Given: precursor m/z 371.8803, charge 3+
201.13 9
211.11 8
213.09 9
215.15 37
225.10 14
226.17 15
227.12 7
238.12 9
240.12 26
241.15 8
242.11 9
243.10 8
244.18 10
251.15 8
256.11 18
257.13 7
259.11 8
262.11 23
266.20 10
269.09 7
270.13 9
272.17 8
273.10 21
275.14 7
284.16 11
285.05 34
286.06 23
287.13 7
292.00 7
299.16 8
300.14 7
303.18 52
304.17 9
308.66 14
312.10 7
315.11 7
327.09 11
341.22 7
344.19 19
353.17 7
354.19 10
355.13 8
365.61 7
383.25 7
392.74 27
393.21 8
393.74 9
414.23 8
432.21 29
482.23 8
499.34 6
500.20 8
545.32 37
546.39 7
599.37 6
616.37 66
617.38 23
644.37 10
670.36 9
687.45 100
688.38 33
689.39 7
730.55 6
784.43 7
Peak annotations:
687.45 y6
616.37 y5
303.18 y2
215.15 a2
545.32 y4
285.05 b6(2+)
688.38 y6 isotope
432.21 y3
392.74 y7(2+)
617.38 y5 isotope
344.19 y6(2+)
308.66 y5(2+)
225.10 b2-H2O
670.36 y6-NH3
414.23 y3-H2O
546.39 y4 isotope
312.10 b3-H2O
784.43 y7
599.37 y5-NH3
ID: ELSPAALEKR (confidence 99%)
PTMs: none; Chemical formula: C48H84N14O16; Monoisotopic mass: 1112.6190 Da; Precursor mass error: +0.1 ppm; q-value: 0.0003; Protein: Surfeit locus protein 6 (SURF6, O75683); Location: 136-145

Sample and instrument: The biological material was derived from Homo sapiens. The sample: strain: HEK293A; material: cells; genotype: co-transfected NTD-RRP1B and CTD-PP1g split TurboID; treatment: biotin labeling; time: 4 h biotin labeling; extract: streptavidin affinity purification, on-bead digestion. The digest was prepared with trypsin. For these measurements the instrument was LTQ Orbitrap and fragmentation was done by HCD. Fragment masses are of low resolution, good to about 0.5 m/z.